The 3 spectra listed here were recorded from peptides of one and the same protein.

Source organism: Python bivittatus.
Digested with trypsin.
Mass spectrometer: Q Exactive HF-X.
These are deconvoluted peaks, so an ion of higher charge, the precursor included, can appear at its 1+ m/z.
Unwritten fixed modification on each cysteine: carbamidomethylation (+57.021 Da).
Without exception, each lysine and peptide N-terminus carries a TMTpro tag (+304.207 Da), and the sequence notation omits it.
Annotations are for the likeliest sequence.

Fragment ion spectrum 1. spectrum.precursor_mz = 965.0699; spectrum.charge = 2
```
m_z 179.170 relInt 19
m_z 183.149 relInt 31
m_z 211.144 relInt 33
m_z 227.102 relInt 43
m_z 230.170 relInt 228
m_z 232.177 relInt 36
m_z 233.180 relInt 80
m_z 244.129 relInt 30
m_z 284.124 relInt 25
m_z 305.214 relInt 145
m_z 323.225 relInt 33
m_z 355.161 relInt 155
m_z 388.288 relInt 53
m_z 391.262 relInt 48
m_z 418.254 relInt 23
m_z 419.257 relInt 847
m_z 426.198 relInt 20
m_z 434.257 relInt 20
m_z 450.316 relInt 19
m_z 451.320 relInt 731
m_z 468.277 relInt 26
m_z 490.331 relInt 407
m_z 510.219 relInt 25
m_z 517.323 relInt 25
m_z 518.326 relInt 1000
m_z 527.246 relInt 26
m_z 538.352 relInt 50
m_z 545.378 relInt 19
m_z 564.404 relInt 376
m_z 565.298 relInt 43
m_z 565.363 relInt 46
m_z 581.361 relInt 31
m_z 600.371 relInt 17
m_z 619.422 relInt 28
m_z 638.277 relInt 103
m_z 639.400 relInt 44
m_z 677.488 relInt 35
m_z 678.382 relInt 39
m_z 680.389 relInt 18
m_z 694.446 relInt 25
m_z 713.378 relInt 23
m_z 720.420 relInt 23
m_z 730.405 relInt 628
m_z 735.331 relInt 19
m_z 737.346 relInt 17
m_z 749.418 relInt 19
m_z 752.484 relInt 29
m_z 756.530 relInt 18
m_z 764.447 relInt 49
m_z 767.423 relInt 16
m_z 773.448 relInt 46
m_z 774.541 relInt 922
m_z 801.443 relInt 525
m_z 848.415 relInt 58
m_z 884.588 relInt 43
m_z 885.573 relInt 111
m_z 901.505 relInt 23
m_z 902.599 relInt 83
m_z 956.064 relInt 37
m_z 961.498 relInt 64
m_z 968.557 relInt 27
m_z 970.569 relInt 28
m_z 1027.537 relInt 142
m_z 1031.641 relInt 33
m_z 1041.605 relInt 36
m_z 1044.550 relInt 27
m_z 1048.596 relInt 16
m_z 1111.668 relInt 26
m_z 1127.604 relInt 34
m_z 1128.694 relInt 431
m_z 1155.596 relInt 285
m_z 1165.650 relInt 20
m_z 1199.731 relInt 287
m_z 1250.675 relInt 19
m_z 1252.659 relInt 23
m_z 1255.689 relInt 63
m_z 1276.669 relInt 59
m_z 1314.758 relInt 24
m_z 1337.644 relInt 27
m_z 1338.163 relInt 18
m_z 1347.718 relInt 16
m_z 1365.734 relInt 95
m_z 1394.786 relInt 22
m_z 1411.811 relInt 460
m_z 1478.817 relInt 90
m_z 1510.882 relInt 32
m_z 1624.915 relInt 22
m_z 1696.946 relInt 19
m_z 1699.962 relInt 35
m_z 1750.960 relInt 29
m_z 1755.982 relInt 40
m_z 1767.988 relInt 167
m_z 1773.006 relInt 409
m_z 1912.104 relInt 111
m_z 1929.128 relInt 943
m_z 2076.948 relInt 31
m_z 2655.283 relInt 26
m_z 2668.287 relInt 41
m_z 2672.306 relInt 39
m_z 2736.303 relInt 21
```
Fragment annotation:
int(PI-CO): 183.149
int(PI): 211.144
int(PE): 227.102
int(PDA): 284.124
whole tag: 305.214
int(PEQ): 355.161
a1: 391.262
b1: 419.257
int(APEQ): 426.198
y1: 451.320
a2: 490.331
int(PDAPE): 510.219
b2: 518.326
y2: 564.404
int(PEQPI): 565.298
y8++: 600.371
int(PDAPEQ): 638.277
y3: 677.488
int(PEQPII): 678.382
b4-NH3: 713.378
b4: 730.405
y4-H2O: 756.530
a5: 773.448
y4: 774.541
b5: 801.443
y5-NH3: 885.573
y5: 902.599
precursor-H2O++: 956.064
b7: 1027.537
y6: 1031.641
y7-NH3: 1111.668
a8: 1127.604
y7: 1128.694
b8: 1155.596
y8: 1199.731
b9: 1252.659
y9: 1314.758
b10-H2O: 1347.718
b10: 1365.734
y10-NH3: 1394.786
y10: 1411.811
b11: 1478.817
y11: 1510.882
precursor: 1929.128
Ranking:
- NVPDAPEQPIIK - very strong

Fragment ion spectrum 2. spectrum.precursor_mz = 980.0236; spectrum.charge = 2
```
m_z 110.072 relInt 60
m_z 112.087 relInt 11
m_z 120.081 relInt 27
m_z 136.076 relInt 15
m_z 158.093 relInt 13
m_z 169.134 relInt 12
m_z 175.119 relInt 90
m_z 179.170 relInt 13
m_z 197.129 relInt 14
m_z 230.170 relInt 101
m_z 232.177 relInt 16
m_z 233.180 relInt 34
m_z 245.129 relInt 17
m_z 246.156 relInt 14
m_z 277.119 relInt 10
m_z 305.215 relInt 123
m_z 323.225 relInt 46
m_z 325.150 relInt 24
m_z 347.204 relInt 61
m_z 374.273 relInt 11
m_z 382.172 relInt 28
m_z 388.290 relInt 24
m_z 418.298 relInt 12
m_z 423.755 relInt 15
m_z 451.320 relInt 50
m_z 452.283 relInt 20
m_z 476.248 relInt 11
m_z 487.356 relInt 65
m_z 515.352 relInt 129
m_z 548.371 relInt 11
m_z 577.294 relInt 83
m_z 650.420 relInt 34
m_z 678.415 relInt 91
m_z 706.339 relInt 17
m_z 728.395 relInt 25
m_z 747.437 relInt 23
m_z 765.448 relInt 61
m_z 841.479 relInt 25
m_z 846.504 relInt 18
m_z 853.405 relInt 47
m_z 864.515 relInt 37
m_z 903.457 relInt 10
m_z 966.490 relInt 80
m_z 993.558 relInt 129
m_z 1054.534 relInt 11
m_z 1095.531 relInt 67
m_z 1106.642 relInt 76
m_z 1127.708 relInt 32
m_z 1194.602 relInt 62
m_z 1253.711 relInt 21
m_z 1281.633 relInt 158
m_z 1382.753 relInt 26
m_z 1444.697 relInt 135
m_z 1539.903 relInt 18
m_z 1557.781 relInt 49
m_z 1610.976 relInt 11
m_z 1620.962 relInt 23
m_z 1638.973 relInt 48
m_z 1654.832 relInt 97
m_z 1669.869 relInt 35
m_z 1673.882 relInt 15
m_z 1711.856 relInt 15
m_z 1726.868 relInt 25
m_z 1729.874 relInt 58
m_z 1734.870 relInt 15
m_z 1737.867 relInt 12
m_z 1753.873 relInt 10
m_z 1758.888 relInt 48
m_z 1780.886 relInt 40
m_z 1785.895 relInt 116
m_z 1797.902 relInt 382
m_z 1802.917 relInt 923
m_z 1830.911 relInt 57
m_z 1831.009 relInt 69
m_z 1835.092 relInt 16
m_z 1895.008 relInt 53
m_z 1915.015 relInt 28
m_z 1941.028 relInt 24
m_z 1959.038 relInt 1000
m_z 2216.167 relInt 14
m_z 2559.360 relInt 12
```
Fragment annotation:
Imm-R-NH3: 112.087
Imm-F: 120.081
Imm-Y: 136.076
y1-NH3: 158.093
y1: 175.119
y2: 246.156
whole tag: 305.215
y3: 347.204
a1: 374.273
y4: 476.248
a2: 487.356
b2: 515.352
y5: 577.294
a3: 650.420
b3: 678.415
y6: 706.339
b4-H2O: 747.437
b4: 765.448
b5-H2O: 846.504
y7: 853.405
b5: 864.515
y8: 966.490
b6: 993.558
y9: 1095.531
b7: 1106.642
y10: 1194.602
b8: 1253.711
y11: 1281.633
b9: 1382.753
y12: 1444.697
y13: 1557.781
precursor: 1959.038
Ranking:
- PLYSVEIFETETAR - very strong

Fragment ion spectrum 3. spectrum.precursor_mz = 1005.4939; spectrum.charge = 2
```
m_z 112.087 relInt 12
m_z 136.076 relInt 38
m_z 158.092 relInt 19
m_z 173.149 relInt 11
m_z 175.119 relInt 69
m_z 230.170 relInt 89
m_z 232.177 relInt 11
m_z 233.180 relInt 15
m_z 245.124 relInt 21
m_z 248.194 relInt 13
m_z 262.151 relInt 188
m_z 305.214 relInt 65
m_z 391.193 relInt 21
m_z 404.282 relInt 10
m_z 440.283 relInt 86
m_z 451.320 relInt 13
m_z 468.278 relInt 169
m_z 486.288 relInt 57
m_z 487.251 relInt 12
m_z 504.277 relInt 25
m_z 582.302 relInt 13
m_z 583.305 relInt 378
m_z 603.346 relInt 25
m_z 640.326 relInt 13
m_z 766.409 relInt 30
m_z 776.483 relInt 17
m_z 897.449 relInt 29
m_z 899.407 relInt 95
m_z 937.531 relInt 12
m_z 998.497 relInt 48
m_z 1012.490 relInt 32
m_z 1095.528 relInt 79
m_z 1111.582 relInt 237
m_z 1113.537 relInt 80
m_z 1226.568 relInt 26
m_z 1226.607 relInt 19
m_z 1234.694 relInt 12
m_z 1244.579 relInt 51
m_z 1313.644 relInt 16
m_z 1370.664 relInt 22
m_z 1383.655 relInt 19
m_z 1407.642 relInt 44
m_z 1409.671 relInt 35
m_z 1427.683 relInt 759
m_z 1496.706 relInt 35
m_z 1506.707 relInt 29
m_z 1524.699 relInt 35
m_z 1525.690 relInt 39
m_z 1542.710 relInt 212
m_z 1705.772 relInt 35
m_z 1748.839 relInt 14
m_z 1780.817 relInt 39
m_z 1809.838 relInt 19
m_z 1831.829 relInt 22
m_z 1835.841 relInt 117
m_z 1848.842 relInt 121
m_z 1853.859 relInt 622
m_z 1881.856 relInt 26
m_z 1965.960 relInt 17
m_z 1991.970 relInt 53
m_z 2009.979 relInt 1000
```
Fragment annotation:
Imm-R-NH3: 112.087
Imm-Y: 136.076
y1-NH3: 158.092
y1: 175.119
y2-NH3: 245.124
y2: 262.151
whole tag: 305.214
y3: 391.193
a1: 440.283
b1: 468.278
y4-NH3: 487.251
y4: 504.277
b2: 583.305
y5: 603.346
b3: 640.326
y6: 766.409
y7: 897.449
b6: 899.407
y8: 998.497
b7: 1012.490
b8-H2O: 1095.528
y9: 1111.582
b8: 1113.537
b9-H2O: 1226.568
y10: 1226.607
b9: 1244.579
y11: 1313.644
y12: 1370.664
b10: 1407.642
y13-H2O: 1409.671
y13: 1427.683
b11: 1506.707
y14-H2O: 1524.699
y14-NH3: 1525.690
y14: 1542.710
b13: 1748.839
precursor: 2009.979
Ranking:
- YN[+0.9840]GGSDITMYVLESR - very strong

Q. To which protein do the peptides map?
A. Titin (TTN, A0A9F5I8Y1).